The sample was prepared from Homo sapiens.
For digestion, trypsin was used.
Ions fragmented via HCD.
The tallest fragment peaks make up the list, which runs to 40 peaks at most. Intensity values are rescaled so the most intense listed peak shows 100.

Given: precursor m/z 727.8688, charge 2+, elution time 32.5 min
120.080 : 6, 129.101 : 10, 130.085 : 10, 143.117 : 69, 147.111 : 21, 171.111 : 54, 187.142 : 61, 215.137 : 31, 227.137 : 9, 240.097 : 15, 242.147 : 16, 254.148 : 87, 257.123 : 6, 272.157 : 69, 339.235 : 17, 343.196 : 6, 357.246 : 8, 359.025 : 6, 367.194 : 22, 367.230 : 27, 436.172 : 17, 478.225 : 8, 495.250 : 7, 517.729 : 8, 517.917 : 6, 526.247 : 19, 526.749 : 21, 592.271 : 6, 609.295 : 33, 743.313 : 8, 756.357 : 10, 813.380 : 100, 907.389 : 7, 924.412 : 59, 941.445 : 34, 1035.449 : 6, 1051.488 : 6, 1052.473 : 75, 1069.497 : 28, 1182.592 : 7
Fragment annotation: y1 147.111, y3 367.194, y4 495.250, y5 609.295, y6 756.357, y7 813.380, y8 941.445, y9 1069.497, y10 1182.592, b2 171.111, b3 272.157, y1-H2O 129.101, y1-NH3 130.085, y4-NH3 478.225, y5-NH3 592.271, y8-NH3 924.412, y9-NH3 1052.473, b3-H2O 254.148, b4-H2O 367.230, a2 143.117, internal TL-CO 187.142, internal TL 215.137, internal LQ 242.147, internal QQ 257.123, internal TLQ 343.196, F immonium 120.080
Assignment: AVTLQQGFNQGYK with an M+1 precursor
Confidence in the match: fairly confident
Chemical formula: C65H100N18O20; From protein: Protein YAE1 homolog (YAE1, Q9NRH1); Residues: 55-67; Organism: Homo sapiens; Observed mass: 1453.723 Da (M+1 peak)